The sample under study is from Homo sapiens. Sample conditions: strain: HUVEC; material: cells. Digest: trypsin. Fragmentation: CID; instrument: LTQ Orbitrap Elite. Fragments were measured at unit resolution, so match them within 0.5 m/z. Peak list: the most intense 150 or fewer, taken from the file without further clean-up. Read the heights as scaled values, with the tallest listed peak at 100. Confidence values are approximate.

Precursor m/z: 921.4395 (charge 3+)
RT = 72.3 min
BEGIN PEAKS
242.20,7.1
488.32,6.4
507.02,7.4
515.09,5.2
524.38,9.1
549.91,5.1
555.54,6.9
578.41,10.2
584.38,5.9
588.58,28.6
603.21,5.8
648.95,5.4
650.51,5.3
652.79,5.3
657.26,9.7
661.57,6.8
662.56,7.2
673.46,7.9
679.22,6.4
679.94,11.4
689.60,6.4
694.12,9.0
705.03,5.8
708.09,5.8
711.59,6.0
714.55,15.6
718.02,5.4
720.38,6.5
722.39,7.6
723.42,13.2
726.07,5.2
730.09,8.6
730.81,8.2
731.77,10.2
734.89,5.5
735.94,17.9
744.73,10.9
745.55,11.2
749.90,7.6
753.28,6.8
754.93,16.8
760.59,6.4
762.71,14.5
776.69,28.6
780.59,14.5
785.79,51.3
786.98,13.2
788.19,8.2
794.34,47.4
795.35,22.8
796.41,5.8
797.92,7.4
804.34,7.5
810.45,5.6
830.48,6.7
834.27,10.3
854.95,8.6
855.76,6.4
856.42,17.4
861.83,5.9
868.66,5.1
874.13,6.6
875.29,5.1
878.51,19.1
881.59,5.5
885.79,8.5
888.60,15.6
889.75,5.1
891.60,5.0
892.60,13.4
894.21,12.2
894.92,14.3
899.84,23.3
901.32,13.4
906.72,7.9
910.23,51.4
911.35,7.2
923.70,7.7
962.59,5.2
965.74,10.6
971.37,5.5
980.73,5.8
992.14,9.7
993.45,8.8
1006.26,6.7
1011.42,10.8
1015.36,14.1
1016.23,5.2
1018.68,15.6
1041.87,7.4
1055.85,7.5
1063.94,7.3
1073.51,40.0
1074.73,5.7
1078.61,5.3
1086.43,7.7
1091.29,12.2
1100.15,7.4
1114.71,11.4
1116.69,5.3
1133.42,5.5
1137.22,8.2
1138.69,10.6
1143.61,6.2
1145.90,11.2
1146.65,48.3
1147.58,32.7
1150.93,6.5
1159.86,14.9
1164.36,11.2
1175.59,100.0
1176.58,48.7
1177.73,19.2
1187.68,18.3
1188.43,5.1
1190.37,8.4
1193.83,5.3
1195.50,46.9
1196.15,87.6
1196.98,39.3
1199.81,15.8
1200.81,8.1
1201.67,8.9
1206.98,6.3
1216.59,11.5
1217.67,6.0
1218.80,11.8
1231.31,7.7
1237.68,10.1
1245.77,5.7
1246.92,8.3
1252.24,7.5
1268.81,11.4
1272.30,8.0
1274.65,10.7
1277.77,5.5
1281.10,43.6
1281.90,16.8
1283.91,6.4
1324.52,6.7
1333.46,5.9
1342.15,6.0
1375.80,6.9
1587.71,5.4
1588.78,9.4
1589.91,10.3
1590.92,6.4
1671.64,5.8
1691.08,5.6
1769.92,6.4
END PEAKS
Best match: unknown
Measured neutral mass: 2761.297 Da